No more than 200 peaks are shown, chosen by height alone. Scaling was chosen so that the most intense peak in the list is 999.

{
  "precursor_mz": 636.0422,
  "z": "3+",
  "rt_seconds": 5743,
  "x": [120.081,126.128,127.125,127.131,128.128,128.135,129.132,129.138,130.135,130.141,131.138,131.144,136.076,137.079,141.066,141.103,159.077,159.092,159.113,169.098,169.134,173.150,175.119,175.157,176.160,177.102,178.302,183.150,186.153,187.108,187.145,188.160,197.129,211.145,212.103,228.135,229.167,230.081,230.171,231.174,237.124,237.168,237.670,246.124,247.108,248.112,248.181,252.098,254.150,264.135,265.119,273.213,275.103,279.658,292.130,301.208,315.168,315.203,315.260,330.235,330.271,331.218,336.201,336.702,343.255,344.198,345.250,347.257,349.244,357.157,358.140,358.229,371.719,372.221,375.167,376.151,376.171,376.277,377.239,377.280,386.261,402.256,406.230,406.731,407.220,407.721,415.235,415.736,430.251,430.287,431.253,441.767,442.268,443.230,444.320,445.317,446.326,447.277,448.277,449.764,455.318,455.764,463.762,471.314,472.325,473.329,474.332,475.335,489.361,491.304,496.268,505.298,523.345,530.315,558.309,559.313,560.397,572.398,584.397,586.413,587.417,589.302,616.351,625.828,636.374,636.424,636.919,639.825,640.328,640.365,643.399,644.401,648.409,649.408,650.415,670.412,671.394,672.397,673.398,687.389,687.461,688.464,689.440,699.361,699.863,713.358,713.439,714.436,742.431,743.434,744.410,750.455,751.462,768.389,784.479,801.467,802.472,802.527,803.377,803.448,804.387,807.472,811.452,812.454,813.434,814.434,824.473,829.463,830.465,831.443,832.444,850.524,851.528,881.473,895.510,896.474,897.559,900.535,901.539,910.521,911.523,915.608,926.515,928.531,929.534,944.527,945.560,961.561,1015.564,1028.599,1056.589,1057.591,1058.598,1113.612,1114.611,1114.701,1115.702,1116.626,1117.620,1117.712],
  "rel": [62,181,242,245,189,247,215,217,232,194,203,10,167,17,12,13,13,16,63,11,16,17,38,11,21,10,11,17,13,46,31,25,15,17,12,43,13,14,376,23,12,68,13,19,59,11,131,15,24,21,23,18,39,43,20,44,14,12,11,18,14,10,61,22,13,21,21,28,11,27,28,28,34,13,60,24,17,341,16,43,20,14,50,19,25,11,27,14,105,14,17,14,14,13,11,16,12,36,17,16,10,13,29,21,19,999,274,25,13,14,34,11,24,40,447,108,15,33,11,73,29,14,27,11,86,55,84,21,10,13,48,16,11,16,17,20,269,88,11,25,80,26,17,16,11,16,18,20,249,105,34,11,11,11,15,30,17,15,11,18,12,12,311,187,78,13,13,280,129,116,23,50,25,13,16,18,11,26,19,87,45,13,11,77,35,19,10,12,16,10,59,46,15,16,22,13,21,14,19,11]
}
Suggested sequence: [TMT6plex]-AEQLASVQYTLPK[TMT6plex]
Posterior probability: 0.99
PTMs: a TMT 6/10/11-plex tag on the N-terminus and a TMT 6/10/11-plex tag on K13 | Theoretical neutral mass: 1905.0977 Da | Precursor error: +3.7 ppm | Intensity explained: 75% | Bonds covered: 12 of 12 | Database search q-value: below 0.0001 | Protein: Tight junction protein 1 (Tjp1, P39447) | Neutral mass: 1905.105 Da | Order not shown by the fragments: none
Ions assigned: 473.329: y2, 558.309: b3, 230.171: tag ion, 376.277: y1, 811.452: b6-H2O, 829.463: b6, 474.332: y2 M+1, 671.394: b4, 742.431: b5, 128.135: tag reporter, 127.131: tag reporter, 127.125: tag reporter, 130.135: tag reporter, 129.138: tag reporter, 129.132: tag reporter, 131.138: tag reporter, 130.141: tag reporter, 128.128: tag reporter, 812.454: b6-H2O M+1, 126.128: tag reporter, 136.076: imm. Y, 830.465: b6 M+1, 559.313: b3 M+1, 743.434: b5 M+1, 430.251: b2, 672.397: b4 M+1, 910.521: b7-H2O, 687.461: y4, 928.531: b7, 586.413: y3, 237.168: y2++, 159.113: int SV-CO, 1056.589: b8, 247.108: int YT-H2O, 850.524: y5, 643.399: a4, 1057.591: b8 M+1, 187.108: int SV, 911.523: b7-H2O M+1, 301.208: b1, 228.135: int VQ, 377.280: y1 M+1, 530.315: a3, 929.534: b7 M+1, 801.467: a6, 587.417: y3 M+1, 900.535: a7, 688.464: y4 M+1, 475.335: y2 M+2, 851.528: y5 M+1, 231.174: tag ion M+1, 265.119: int YT, 264.135: int QY-CO, 292.130: int QY, 714.436: a5, 901.539: a7 M+1, 273.213: a1, 802.472: a6 M+1, 211.145: int LP, 431.253: b2 M+1, 183.150: int LP-CO, 137.079: imm. Y M+1, 644.401: a4 M+1, 1058.598: b8 M+2, 402.256: a2, 315.168: int SVQ, 159.077: int AS, 237.670: y2++ M+1, 237.124: int YT-CO, 961.561: y6-NH3, 141.066: int AS-H2O, 673.398: b4 M+2, 169.098: int SV-H2O, 248.112: int YT-H2O M+1, 131.144: tag reporter, 455.318: y2-H2O, 1028.599: a8

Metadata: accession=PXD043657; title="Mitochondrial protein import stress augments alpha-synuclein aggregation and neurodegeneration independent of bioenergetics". This one is from Mus musculus. Sample details: material: spinal cord, Triton X-100 insoluble fraction; extract: 0.5% Triton X-100 insoluble fraction. Proteolysis was carried out with trypsin. Instrument | Orbitrap Fusion Lumos.